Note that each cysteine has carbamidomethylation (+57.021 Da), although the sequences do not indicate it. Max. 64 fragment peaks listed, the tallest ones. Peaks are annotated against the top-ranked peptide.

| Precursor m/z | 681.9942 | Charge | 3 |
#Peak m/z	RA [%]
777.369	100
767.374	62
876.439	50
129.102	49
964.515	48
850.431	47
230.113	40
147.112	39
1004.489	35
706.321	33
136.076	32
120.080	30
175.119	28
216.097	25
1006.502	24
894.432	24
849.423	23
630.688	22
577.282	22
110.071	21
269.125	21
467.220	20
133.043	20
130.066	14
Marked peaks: 147.112 -> y1+ +K; 577.282 -> y5+; 706.321 -> y6+ +E; 777.369 -> y7+ +A; 876.439 -> y8+ +V; 1004.489 -> y10+ +GA; 767.374 -> b7+; 129.102 -> y1-H2O+; 110.071 -> immonium H; 133.043 -> immonium C(cam)
Peptide: TAQHTLDLCGAVAEEETAK
Certainty: probable, 90%
Other contenders: nothing close
Modifications: only the fixed ones | Formula: C84H138N24O33S | Matched intensity: 52% | Bond coverage: 7 of 18 | Protein match: Uncharacterized protein (TGME49_247300, S8EV90) | Location: 545-563

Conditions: The biological material was derived from Toxoplasma gondii ME49. Recorded for this sample: strain: ME49; extract: in-gel tryptic digest. Cleaved with trypsin. Acquisition was done on Orbitrap Eclipse.